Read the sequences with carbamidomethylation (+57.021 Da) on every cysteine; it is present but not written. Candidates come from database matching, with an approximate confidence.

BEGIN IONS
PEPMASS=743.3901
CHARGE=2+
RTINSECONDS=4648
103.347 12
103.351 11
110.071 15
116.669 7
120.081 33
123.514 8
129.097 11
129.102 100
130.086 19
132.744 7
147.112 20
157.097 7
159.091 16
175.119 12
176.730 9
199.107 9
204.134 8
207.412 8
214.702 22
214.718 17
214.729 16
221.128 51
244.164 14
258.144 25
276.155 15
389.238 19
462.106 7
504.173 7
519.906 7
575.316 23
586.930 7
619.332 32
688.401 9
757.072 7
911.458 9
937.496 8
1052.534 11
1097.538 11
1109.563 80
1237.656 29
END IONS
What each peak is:
y1 +K 147.112
y2 +E 276.155
y3 +L 389.238
y4 +W 575.316
y5 +L 688.401
y8 +NSY 1052.534
y9 +G 1109.563
y10 +K 1237.656
y10^2+ 619.332
b8 911.458
b9 +W 1097.538
y1-H2O 129.102
y1-NH3 130.086
y2-H2O 258.144
a2 221.128
Imm-F 120.081
Imm-W 159.091
Candidates:
- TFKGNSYLWLEK (confidence 99%)
Modified residues: none; Calculated mass: 1484.7664 Da; Precursor error: -0.5 ppm; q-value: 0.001; Order taken from the database: T1-F2, N5-Y7

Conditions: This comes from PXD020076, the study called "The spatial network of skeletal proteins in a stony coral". Source organism: Stylophora pistillata. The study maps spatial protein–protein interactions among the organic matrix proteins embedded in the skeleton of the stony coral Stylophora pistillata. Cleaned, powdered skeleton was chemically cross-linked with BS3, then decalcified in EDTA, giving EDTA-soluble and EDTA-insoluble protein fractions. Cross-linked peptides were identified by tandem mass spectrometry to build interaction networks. Bleached skeletal powder cross-linked with BS3 (5 or 10 mM), decalcified in 0.5 M EDTA into soluble and insoluble fractions, SDS-PAGE stacked, in-gel trypsin digestion; C18 reversed-phase LC-MS/MS on Q Exactive HF, cross-link search. Sample details: material: skeleton (cleaned skeletal powder); treatment: BS3 cross-linking; extract: EDTA-soluble skeletal organic matrix. Digested with trypsin. Instrument used: Q Exactive HF.